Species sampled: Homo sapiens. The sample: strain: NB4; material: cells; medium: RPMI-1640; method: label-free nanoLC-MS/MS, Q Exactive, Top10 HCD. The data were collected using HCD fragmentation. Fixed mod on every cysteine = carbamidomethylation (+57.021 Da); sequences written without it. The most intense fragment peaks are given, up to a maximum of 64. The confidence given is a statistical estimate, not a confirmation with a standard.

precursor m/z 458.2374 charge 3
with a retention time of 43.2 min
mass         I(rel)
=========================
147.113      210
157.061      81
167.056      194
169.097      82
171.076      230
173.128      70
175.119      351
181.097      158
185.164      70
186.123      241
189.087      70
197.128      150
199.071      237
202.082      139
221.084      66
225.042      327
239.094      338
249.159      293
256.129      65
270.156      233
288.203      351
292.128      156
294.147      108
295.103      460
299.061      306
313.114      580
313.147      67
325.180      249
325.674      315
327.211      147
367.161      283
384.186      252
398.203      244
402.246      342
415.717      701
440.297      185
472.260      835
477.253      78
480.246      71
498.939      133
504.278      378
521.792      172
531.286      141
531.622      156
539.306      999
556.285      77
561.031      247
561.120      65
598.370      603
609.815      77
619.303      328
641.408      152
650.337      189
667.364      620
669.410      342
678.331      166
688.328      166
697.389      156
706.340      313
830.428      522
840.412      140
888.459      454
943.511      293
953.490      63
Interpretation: ESNVLYQHNLR (0.99)
Mass error: +0.6 ppm | Bond coverage: 8 of 10 | From protein: Signal transducer and activator of transcription 3 (STAT3, P40763) | Location: 74-84
Marked peaks:
ion	m/z
y1	175.12
a2	189.09
b2-H2O	199.07
int. SN	202.08
y4^2	270.16
y2	288.20
int. YQ	292.13
b3-H2O	313.11
y5-NH3^2	325.67
y3	402.25
y6^2	415.72
y7^2	472.26
int. VLYQ	504.28
y8^2	521.79
y4	539.31
y5-NH3	650.34
y5	667.36
b6-H2O	688.33
b6	706.34
y6	830.43
y7	943.51